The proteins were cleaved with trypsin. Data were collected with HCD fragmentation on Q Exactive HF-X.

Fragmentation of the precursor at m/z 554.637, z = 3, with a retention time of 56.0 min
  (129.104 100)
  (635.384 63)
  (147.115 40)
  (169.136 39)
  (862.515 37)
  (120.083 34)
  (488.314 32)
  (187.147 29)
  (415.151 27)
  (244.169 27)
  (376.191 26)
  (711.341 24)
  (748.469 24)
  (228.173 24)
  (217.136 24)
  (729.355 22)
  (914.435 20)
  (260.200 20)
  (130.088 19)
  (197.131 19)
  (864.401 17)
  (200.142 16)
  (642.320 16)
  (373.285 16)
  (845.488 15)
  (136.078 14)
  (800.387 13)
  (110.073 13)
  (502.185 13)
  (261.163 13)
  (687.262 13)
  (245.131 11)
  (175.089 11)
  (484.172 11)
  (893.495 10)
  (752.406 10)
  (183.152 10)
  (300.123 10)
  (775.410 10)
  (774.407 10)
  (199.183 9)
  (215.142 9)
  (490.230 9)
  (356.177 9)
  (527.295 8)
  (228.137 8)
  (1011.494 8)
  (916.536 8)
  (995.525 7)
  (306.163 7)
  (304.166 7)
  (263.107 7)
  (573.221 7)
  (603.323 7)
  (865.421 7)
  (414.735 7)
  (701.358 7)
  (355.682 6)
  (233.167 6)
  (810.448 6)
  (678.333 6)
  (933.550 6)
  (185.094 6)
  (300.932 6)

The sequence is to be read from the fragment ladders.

With m/z 554.637 and charge 3+, the precursor has a neutral mass of 1660.889 Da.

For the y series, read from the C-terminus and start from water plus a proton (19.018):
y1 147.115: +128.097 = K
y2 260.200: +113.085 = L/I
y3 373.285: +113.085 = L/I
y4 488.314: +115.029 = D
y5 635.384: +147.070 = F
y6 748.469: +113.085 = L/I
y7 862.515: +114.046 = N
y8 933.550: +71.035 = A
MH+ minus the last y ion: 728.35 = an unread stretch

The b series goes from the N-terminus, and its starting value is a proton (1.007):
b2 228.173: +227.166 = a gap that fits K + V (order open)
b? 642.320: +414.147 = an unread stretch
b? 729.355: +87.035 = S
b? 800.387: +71.032 = A
b? 914.435: +114.048 = N

Result: <227.166><414.147>SANLFDLLK, incomplete where a mass is shown. L is written for L/I.

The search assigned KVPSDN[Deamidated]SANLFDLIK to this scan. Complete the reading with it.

KV weighs 227.163, for the gap of 227.166.
PSDN[Deamidated] weighs 414.139, for the gap of 414.147.
Its calculated mass is 1660.867 Da, and the precursor gives 1660.889.

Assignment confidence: high
Fragment assignments: 129.10: y1-H2O | 635.38: y5 | 147.12: y1 | 169.14: internal-VP-CO | 862.52: y7 | 120.08: immonium F | 488.31: y4 | 187.15: y3++ | 415.15: internal-PSDN[Deamidated] | 376.19: internal-LFD | 711.34: b7-H2O | 748.47: y6 | 228.17: b2 | 729.36: b7 | 914.44: b9 | 260.20: y2 | 130.09: y1-NH3 | 197.13: internal-VP | 200.14: internal-NL-CO | 642.32: b6 | 373.29: y3 | 845.49: y7-NH3 | 800.39: b8 | 502.19: internal-PSDN[Deamidated]S | 261.16: internal-LF | 300.12: internal-PSD | 356.18: b7-H2O++ | 228.14: internal-NL | 263.11: internal-FD | 573.22: internal-PSDN[Deamidated]SA | 701.36: a7 | 233.17: internal-LF-CO | 933.55: y8 | 185.09: internal-PS